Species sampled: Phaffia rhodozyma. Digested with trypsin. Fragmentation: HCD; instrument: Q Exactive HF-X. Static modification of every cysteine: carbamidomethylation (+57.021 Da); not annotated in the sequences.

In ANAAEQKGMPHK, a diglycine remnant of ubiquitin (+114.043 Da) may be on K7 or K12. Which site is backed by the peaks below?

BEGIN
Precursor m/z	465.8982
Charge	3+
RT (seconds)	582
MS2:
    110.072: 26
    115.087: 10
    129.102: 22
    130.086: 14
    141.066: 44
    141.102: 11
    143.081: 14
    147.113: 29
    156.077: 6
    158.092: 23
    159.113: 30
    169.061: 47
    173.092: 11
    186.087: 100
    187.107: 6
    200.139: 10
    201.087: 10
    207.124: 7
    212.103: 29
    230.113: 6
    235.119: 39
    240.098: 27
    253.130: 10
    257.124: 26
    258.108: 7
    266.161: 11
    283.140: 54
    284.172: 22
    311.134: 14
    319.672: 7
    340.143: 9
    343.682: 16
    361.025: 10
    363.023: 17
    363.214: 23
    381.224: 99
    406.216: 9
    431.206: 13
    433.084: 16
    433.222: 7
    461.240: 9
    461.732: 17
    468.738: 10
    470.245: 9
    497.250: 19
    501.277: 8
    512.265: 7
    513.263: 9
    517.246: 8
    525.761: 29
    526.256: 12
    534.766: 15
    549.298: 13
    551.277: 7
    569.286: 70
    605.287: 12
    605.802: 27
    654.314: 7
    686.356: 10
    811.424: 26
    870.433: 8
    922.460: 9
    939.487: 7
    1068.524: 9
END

The site is K7: ANAAEQK(gg)GMPHK. Evidence: y1 at 147.113, y3 at 381.224 and y5 at 569.286. Fits K7. Does not fit K12.

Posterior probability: 99%
Assigned peaks: 110.072 is imm(H) | 115.087 is internal AA-CO | 129.102 is y1-H2O | 130.086 is y1-NH3 | 143.081 is internal AA | 147.113 is y1 | 158.092 is a2 | 169.061 is b2-NH3 | 173.092 is internal AE-CO | 186.087 is b2 | 201.087 is internal AE | 207.124 is internal PH-CO | 230.113 is internal EQ-CO | 235.119 is internal PH | 240.098 is b3-NH3 | 257.124 is b3 | 258.108 is internal EQ | 266.161 is y2-H2O | 284.172 is y2 | 311.134 is b4-NH3 | 363.214 is y3-H2O | 381.224 is y3 | 406.216 is y6++ | 431.206 is internal K(gg)GM | 461.732 is y7-NH3++ | 470.245 is y7++ | 512.265 is y4 | 525.761 is y8-H2O++ | 526.256 is y8-NH3++ | 534.766 is y8++ | 569.286 is y5 | 605.802 is y10++ | 654.314 is y11-NH3++ | 811.424 is y6 | 922.460 is y7-NH3 | 939.487 is y7 | 1068.524 is y8